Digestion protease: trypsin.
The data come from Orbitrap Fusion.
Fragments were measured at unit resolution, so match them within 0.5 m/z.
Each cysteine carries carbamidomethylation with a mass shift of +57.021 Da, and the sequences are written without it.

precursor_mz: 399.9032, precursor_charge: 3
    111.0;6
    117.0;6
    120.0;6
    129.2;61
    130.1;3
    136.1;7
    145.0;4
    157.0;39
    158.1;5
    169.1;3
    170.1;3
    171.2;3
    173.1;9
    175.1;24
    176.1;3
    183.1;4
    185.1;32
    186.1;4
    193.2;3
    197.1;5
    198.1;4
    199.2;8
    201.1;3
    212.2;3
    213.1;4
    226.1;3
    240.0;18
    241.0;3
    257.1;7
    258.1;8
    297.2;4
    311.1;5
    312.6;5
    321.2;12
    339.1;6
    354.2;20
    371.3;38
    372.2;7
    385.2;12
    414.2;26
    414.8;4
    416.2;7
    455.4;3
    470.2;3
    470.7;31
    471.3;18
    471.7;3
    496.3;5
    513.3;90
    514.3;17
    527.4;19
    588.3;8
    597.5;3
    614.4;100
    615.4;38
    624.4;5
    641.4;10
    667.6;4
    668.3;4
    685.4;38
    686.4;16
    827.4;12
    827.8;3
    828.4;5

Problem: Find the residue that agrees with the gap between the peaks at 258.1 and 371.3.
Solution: The gap equals 113.2 and corresponds to leucine or isoleucine (L/I), which has a residue mass of 113.1.

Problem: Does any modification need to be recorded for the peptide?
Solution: No modifications to list.

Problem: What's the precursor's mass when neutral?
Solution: First m/z − 1.00728, then × 3: 1196.688 Da.

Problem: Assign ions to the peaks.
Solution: 175.1 y1+, 416.2 y3+, 513.3 y4+, 641.4 y5+, 321.2 y5++, 827.4 y7+, 414.2 y7++, 470.7 y8++, 527.4 y9++, 145.0 b2+, 258.1 b3+, 371.3 b4+, 685.4 b7+, 157.0 y1-H2O+, 496.3 y4-NH3+, 354.2 b4-NH3+, 117.0 a2+, 372.2 b4+ 13C, 514.3 y4+ 13C, 686.4 b7+ 13C

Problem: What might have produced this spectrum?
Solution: GSLLGEKPLQR
Confidence in the match: secure, 99%

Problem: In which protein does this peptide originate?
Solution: G patch domain-containing protein TGH (TGH, Q8GXN9), residues 482 to 492 (not unique: other genes encoding it, 4).

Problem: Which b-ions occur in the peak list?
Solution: b2, b3, b4 and b7.